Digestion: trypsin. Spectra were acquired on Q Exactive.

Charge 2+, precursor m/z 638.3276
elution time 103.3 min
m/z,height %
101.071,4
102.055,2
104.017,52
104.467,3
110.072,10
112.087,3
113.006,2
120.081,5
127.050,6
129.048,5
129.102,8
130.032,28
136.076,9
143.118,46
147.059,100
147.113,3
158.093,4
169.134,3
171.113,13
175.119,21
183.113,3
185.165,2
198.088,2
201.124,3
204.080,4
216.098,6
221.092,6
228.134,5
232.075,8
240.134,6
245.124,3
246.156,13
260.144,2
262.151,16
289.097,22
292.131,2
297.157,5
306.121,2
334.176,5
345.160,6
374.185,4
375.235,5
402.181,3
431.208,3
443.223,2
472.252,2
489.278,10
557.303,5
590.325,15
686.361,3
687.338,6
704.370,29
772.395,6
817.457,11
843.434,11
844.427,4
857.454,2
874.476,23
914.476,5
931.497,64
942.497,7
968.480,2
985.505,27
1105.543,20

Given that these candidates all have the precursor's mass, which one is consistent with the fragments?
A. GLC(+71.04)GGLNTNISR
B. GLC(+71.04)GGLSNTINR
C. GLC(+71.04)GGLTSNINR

Final answer: A, GLC(+71.04)GGLNTNISR. A count of matched b and y ions gives 13 for A, 9 for B and 9 for C.

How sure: 90%
Fragment annotation:
112.087 → imm R-NH3
143.118 → a(2)
158.093 → y(1)-NH3
171.113 → b(2)
175.119 → y(1)
183.113 → IS-H2O internal
198.088 → NT-H2O internal
201.124 → IS internal
204.080 → C(+71.04)G-CO internal
216.098 → NT internal
228.134 → LN internal
232.075 → C(+71.04)G internal
245.124 → y(2)-NH3
262.151 → y(2)
289.097 → C(+71.04)GG internal
345.160 → b(3)
374.185 → a(4)
375.235 → y(3)
402.181 → b(4)
443.223 → LNTN internal
472.252 → y(4)-NH3
489.278 → y(4)
590.325 → y(5)
686.361 → y(6)-H2O
687.338 → y(6)-NH3
704.370 → y(6)
817.457 → y(7)
857.454 → y(8)-NH3
874.476 → y(8)
914.476 → y(9)-NH3
931.497 → y(9)
1105.543 → y(10)